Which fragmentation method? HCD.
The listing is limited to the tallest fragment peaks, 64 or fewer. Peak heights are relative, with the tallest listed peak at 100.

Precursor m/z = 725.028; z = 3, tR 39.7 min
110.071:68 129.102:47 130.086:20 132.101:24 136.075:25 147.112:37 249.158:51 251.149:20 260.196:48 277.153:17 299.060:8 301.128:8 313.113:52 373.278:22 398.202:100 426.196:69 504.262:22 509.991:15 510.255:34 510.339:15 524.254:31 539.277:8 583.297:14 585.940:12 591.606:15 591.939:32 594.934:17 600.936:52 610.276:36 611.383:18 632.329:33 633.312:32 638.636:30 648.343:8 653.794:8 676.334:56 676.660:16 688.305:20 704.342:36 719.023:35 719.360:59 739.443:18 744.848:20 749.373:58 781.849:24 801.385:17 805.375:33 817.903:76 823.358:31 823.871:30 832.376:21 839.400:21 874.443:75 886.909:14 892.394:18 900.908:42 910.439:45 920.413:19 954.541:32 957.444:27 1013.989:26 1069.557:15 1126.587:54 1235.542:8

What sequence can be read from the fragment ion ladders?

The precursor sits at m/z 725.028 with charge 3+, so the neutral mass is 2172.062 Da.

Stepping through the y ions from the C-terminus, beginning from water plus a proton (19.018):
y1 147.112: +128.094 = K
y2 260.196: +113.084 = L/I
y3 373.278: +113.082 = L/I
y4 510.339: +137.061 = H
y5 611.383: +101.044 = T
y6 739.443: +128.060 = Q
y8 954.541: +215.098 = a gap (could be N + T, or Q + S, in either order)
y9 1069.557: +115.016 = D
y10 1126.587: +57.030 = G
Delta (MH+ - last y): 1046.48 = residues not identified by this step

b ions in order from the N-terminus, measured from a proton (1.007):
b 313.113: +312.106 = residues not identified by this step
b 426.196: +113.083 = L/I
b 539.277: +113.081 = L/I
b 676.334: +137.057 = H
b 839.400: +163.066 = Y
b 910.439: +71.039 = A

Joining the ladders at b 910.439 and y 1126.587: 137.05 = H

What the steps support is [312.106]LLHYAHGD[215.098]QTHLLK; they leave the rest open. Read L as L or I.

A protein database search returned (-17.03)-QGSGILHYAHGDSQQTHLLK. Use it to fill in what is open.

(-17.03)-QGSG weighs 312.107, for the gap of 312.106.
SQ weighs 215.091, for the gap of 215.098.
The whole peptide comes to 2172.071 Da, against 2172.062 measured.

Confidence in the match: very strong, 99%
Fragment assignments: 110.071 is imm H, 129.102 is y1-H2O, 130.086 is y1-NH3, 136.075 is imm Y, 147.112 is y1, 251.149 is internal LH, 260.196 is y2, 301.128 is internal HY, 313.113 is b4, 373.278 is y3, 398.202 is a5, 426.196 is b5, 510.339 is y4, 524.254 is b10++, 539.277 is b6, 610.276 is b12++, 611.383 is y5, 632.329 is y11++, 648.343 is a7, 653.794 is b13++, 676.334 is b7, 719.023 is parent-H2O+++, 719.360 is parent-NH3+++, 739.443 is y6, 749.373 is y13++, 781.849 is b15++, 817.903 is y14++, 823.358 is b16-H2O++, 823.871 is b16-NH3++, 832.376 is b16++, 839.400 is b8, 874.443 is y15++, 892.394 is b17-NH3++, 900.908 is b17++, 910.439 is b9, 954.541 is y8, 957.444 is b18++, 1013.989 is b19++, 1069.557 is y9, 1126.587 is y10